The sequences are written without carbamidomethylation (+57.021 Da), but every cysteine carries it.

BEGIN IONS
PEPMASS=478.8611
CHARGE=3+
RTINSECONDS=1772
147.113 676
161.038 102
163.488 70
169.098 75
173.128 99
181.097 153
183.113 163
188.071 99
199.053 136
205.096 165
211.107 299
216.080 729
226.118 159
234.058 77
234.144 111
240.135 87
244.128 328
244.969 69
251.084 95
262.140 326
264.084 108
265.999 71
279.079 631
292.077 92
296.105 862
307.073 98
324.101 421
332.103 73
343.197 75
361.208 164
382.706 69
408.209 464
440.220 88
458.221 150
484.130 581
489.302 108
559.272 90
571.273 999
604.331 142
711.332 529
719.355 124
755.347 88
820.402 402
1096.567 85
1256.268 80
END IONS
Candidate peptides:
- CYCMTDDKVDK | 99%
Modified residues: only the fixed ones | Monoisotopic mass: 1433.5625 Da | Precursor error: -0.7 ppm | Intensity explained: 41% | Protein's organism: Homo sapiens | Order not shown by the fragments: C1-Y2
Fragment ions: 147.11 y1 +K; 262.14 y2 +D; 361.21 y3 +V; 489.30 y4 +K; 604.33 y5 +D; 719.36 y6 +D; 820.40 y7 +T; 324.10 b2 +CY; 484.13 b3 +C; 244.13 y2-H2O; 343.20 y3-H2O; 296.11 a2; 458.22 internal DDKV

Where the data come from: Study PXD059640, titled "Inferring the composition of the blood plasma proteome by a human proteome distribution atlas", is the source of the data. Taxonomy: Homo sapiens. For digestion, trypsin was used. Recorded with HCD fragmentation (instrument: Q Exactive).